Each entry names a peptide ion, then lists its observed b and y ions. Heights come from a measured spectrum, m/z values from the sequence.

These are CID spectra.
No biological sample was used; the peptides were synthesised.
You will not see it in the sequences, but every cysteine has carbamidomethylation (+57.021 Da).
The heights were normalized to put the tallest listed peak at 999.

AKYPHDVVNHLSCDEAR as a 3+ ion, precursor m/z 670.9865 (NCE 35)
200.139	36	b2
246.156	57	y2
299.161	2	b5²⁺
325.632	7	y5²⁺
356.674	3	b6²⁺
363.203	137	b3
369.148	6	y6²⁺
375.199	55	y3
406.208	5	b7²⁺
425.690	15	y7²⁺
460.255	6	b4
490.226	18	y4
494.219	38	y8²⁺
512.764	39	b9²⁺
551.241	42	y9²⁺
581.294	108	b10²⁺
597.314	38	b5
600.775	22	y10²⁺
637.836	244	b11²⁺
650.256	140	y5
650.309	140	y11²⁺
681.352	10	b12²⁺
707.823	54	y12²⁺
712.341	47	b6
737.288	289	y6
761.367	8	b13²⁺
776.352	185	y13²⁺
811.410	18	b7
818.880	52	b14²⁺
824.878	999	y14²⁺
850.372	101	y7
883.402	158	b15²⁺
906.410	476	y15²⁺
910.478	19	b8
918.920	12	b16²⁺
970.458	2	y16²⁺
987.431	19	y8
1024.521	23	b9
1101.474	23	y9
1161.580	7	b10
1200.543	10	y10
1274.664	13	b11
1299.611	8	y11
1414.638	10	y12
1551.697	1	y13

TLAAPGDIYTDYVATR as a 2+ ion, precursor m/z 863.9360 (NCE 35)
276.167	5	y2
286.176	62	b3
347.204	30	y3
357.213	83	b4
446.272	18	y4
454.266	7	b5
511.287	3	b6
551.282	1	y9²⁺
609.336	44	y5
626.314	16	b7
637.307	1	y11²⁺
685.833	999	y12²⁺
721.352	425	y13²⁺
724.362	33	y6
739.398	60	b8
756.870	154	y14²⁺
813.412	6	y15²⁺
825.410	80	y7
902.462	22	b9
988.473	214	y8
1003.509	11	b10
1101.557	70	y9
1118.536	18	b11
1216.584	25	y10
1273.606	42	y11
1281.600	15	b12
1370.659	813	y12
1380.668	35	b13
1441.696	38	y13
1451.705	10	b14
1512.733	30	y14
1552.753	8	b15

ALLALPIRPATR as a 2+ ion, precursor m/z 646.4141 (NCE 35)
185.128	95	b2
276.167	47	y2
298.213	757	b3
347.204	32	y3
357.224	48	y6²⁺
369.250	865	b4
405.751	303	y7²⁺
444.257	682	y4
462.293	225	y8²⁺
473.316	27	b9²⁺
482.334	173	b5
497.811	374	y9²⁺
554.353	999	y10²⁺
559.358	137	b11²⁺
579.386	148	b6
600.358	167	y5
692.471	81	b7
713.442	62	y6
810.494	996	y7
848.572	539	b8
923.578	149	y8
945.624	16	b9
994.616	266	y9
1016.661	99	b10
1107.700	51	y10
1117.709	611	b11
1220.784	2	y11

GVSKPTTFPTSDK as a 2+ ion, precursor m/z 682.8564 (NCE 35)
244.129	13	b3
262.140	8	y2
336.190	3	b7²⁺
349.172	19	y3
372.224	14	b4
398.198	4	y7²⁺
450.219	10	y4
458.250	2	b9²⁺
469.277	9	b5
497.248	35	y9²⁺
547.272	150	y5
552.290	26	b11²⁺
561.295	44	y10²⁺
570.325	12	b6
604.812	116	y11²⁺
609.804	7	b12²⁺
654.346	19	y12²⁺
671.372	32	b7
694.341	41	y6
795.388	27	y7
818.441	86	b8
896.436	33	y8
915.493	6	b9
993.489	999	y9
1016.541	15	b10
1103.573	9	b11
1121.584	12	y10
1208.616	29	y11
1218.600	41	b12

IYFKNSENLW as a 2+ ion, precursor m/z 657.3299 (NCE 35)
205.097	241	y1
277.155	257	b2
318.181	121	y2
377.200	1	b6²⁺
424.223	93	b3
432.224	51	y3
498.743	196	b8²⁺
519.256	48	y8²⁺
552.318	53	b4
555.285	545	b9²⁺
561.267	44	y4
600.788	108	y9²⁺
648.299	386	y5
666.361	42	b5
753.393	65	b6
762.342	72	y6
882.436	150	b7
890.437	159	y7
996.479	291	b8
1037.505	706	y8
1109.563	999	b9
1200.568	33	y9

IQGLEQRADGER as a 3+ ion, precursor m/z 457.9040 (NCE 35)
175.119	4	y1
181.095	1	y3²⁺
242.150	78	b2
299.171	8	b3
304.162	1	y2
352.178	4	y6²⁺
361.183	15	y3
412.255	5	b4
413.233	3	b7²⁺
416.207	45	y7²⁺
448.751	11	b8²⁺
476.210	2	y4
480.728	36	y8²⁺
506.265	6	b9²⁺
534.775	1	b10²⁺
537.270	19	y9²⁺
541.298	5	b5
547.247	3	y5
565.781	999	y10²⁺
599.297	4	b11²⁺
629.810	84	y11²⁺
669.357	1	b6
703.348	1	y6
831.407	1	y7
960.449	1	y8
1068.543	1	b10

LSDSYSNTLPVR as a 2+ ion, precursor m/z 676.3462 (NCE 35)
201.123	7	b2
274.187	13	y2
316.150	25	b3
350.211	3	y6²⁺
371.240	999	y3
403.182	50	b4
475.259	16	y8²⁺
484.324	238	y4
566.246	134	b5
576.288	41	y10²⁺
585.372	130	y5
619.804	37	y11²⁺
653.278	51	b6
699.415	134	y6
767.321	38	b7
786.447	440	y7
868.368	83	b8
949.510	158	y8
981.452	321	b9
1036.542	62	y9
1078.505	14	b10
1151.569	59	y10
1177.573	46	b11
1238.601	11	y11

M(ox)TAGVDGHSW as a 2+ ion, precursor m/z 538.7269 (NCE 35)
205.097	124	y1
249.090	646	b2
292.129	158	y2
301.122	1	y5²⁺
320.127	179	b3
350.656	13	y6²⁺
377.149	75	b4
379.167	7	y7²⁺
393.166	19	b8²⁺
414.685	40	y8²⁺
429.188	33	y3
436.682	137	b9²⁺
465.209	9	y9²⁺
476.217	189	b5
486.210	276	y4
591.244	125	b6
601.237	687	y5
648.266	10	b7
700.305	153	y6
757.326	999	y7
785.325	111	b8
828.363	666	y8
872.357	91	b9
929.411	37	y9

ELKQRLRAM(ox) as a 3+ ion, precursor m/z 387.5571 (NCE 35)
166.053	400	y1
186.118	5	b3²⁺
197.099	68	y3²⁺
237.090	36	y2
243.134	82	b2
331.692	133	y5²⁺
371.229	384	b3
393.191	39	y3
395.721	706	y6²⁺
459.769	951	y7²⁺
462.791	75	b7²⁺
498.309	999	b8²⁺
506.276	479	y4
516.311	219	y8²⁺
768.473	10	b6